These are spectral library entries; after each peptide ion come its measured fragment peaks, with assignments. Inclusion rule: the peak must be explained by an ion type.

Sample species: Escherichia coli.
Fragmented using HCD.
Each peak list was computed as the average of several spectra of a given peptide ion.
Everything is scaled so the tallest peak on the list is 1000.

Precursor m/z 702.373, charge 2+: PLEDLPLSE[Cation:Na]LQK
[101.0709,92] [imm Q], [102.0550,70] [imm E], [129.1025,199] [y1-H2O], [130.0866,169] [y1-NH3], [147.1132,241] [y1], [173.1288,43] [int LS-CO],
[183.1144,40] [int LS-H2O], [183.1495,1000] [a2], [201.1237,93] [int LS], [211.1445,343] [b2], [215.1390,101] [int LE-CO], [229.1187,68] [int DL],
[242.1498,56] [int LQ], [243.1347,67] [int LE], [257.1606,77] [y2-H2O], [258.1447,117] [y2-NH3], [275.1724,52] [y2], [340.1871,105] [b3],
[455.2150,273] [b4], [626.3115,49] [y5], [653.8478,35] [y11++], [739.4024,50] [y6], [818.4396,48] [y7-H2O], [819.4252,54] [y7-NH3],
[836.4501,466] [y7], [931.5300,35] [y8-H2O], [949.5342,372] [y8], [988.5015,116] [a9], [1016.4874,197] [b9], [1064.5603,233] [y9],
[1101.5790,115] [a10], [1129.5847,42] [b10], [1175.5989,86] [y10-H2O], [1193.6031,590] [y10], [1288.6875,38] [y11-H2O], [1289.6787,41] [y11-H2O 13C],
[1306.6879,384] [y11]
Match confidence: 99%

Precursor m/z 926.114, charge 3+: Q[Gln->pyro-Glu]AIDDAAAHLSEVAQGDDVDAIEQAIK
[199.0717,55] [int SE-H2O], [201.1237,34] [int LS], [215.1395,106] [int IE-CO], [217.0820,28] [int SE], [243.1342,17] [int IE], [251.1503,32] [int HL],
[257.1244,32] [int AQG], [260.1973,91] [y2], [268.1658,81] [a3], [288.0830,68] [int GDD], [296.1613,86] [b3], [299.1725,38] [int VAQ],
[301.1153,46] [int QGD], [331.2341,120] [y3], [344.1444,58] [int IDD], [372.1520,41] [int AQGD], [411.1880,62] [b4], [416.1420,88] [int QGDD],
[459.2948,161] [y4], [467.2264,44] [int HLSE], [526.2147,175] [b5], [529.7502,53] [b11-H2O++], [588.3361,355] [y5], [594.2685,48] [b12-H2O++],
[597.2514,175] [b6], [652.8105,41] [b13++], [668.2890,125] [b7], [692.3423,103] [y13-H2O++], [701.4208,186] [y6], [739.3258,60] [b8],
[772.4590,289] [y7], [780.8705,54] [b16++], [781.3741,65] [b16++ 13C], [848.3931,30] [a9], [876.3861,251] [b9], [887.4853,735] [y8],
[986.5559,212] [y9], [989.4691,295] [b10], [1058.4948,96] [b11-H2O], [1076.4998,174] [b11], [1101.5811,202] [y10], [1177.5570,70] [a12],
[1187.5356,261] [b12-H2O], [1205.5447,1000] [b12], [1216.6071,201] [y11], [1255.6162,59] [y12-H2O], [1273.6273,861] [y12], [1286.6102,57] [b13-H2O],
[1304.6151,703] [b13], [1357.6458,34] [b14-H2O], [1375.6523,463] [b14], [1383.6780,46] [y13-H2O], [1384.6644,194] [y13-NH3], [1401.6913,97] [y13],
[1472.7257,119] [y14], [1503.7151,141] [b15], [1790.7859,64] [b18]
Match confidence: 99%

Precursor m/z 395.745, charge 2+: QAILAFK
[84.0450,78] [imm Q-NH3], [84.0814,139] [imm K-NH3], [86.0971,1000] [imm L/I], [101.0714,81] [a1], [101.1078,16] [imm K], [120.0810,266] [imm F],
[129.1024,259] [y1-H2O], [130.0864,172] [y1-NH3], [147.1128,367] [y1], [172.1080,66] [a2], [182.0921,130] [b2-H2O], [183.0766,52] [b2-NH3],
[191.1178,36] [int AF-CO], [199.1805,44] [int IL-CO], [200.1030,40] [b2], [219.1130,17] [int AF], [227.1753,34] [int IL], [239.6549,12] [y4++],
[276.1706,36] [y2-H2O], [294.1811,240] [y2], [295.1775,84] [b3-H2O], [296.1604,47] [b3-NH3], [296.1957,16] [y5++], [297.1586,12] [b3-NH3 13C],
[313.1871,15] [b3], [332.1968,10] [int LAF], [365.2184,282] [y3], [386.7394,390] [p-H2O++], [408.2605,91] [b4-H2O], [409.2448,36] [b4-NH3],
[478.3026,237] [y4], [479.2992,198] [b5-H2O], [591.3865,80] [y5], [626.3659,18] [b6-H2O], [662.4233,23] [y6]
Match confidence: 99%

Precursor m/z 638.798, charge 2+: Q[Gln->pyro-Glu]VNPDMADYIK
[129.1021,466] [y1-H2O], [130.0862,491] [y1-NH3], [136.0758,168] [imm Y], [147.1127,820] [y1], [183.1126,1000] [a2], [213.0862,503] [int PD],
[260.1972,176] [y2], [325.1539,435] [b3], [476.7242,730] [y8++], [609.3206,330] [y5], [740.3614,533] [y6], [855.3865,349] [y7],
[952.4384,696] [y8]
Match confidence: 99%

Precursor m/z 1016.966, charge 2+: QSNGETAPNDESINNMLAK
[101.0712,52] [a1], [129.1022,67] [y1-H2O], [147.1128,84] [y1], [216.0981,78] [b2], [218.1501,125] [y2], [301.1143,46] [int NGE],
[313.1144,78] [b3-NH3], [331.2339,83] [y3], [370.1353,194] [b4-NH3], [456.1723,71] [int PNDE], [462.2753,46] [y4], [498.1942,83] [b5-H2O],
[499.1787,124] [b5-NH3], [516.2052,72] [b5], [543.2062,49] [int PNDES], [576.3175,58] [y5], [599.2416,62] [b6-H2O], [600.2264,125] [b6-NH3],
[670.2787,131] [b7-H2O], [671.2659,98] [b7-NH3], [673.3257,177] [y12++], [688.2901,82] [b7], [690.3604,151] [y6], [803.4425,50] [y7],
[890.4766,126] [y8], [1007.9607,180] [p-H2O++], [1019.5180,88] [y9], [1134.5416,72] [y10], [1248.5890,48] [y11], [1328.6158,95] [y12-NH3],
[1345.6422,1000] [y12], [1416.6790,180] [y13], [1517.7222,124] [y14]
Match confidence: 99%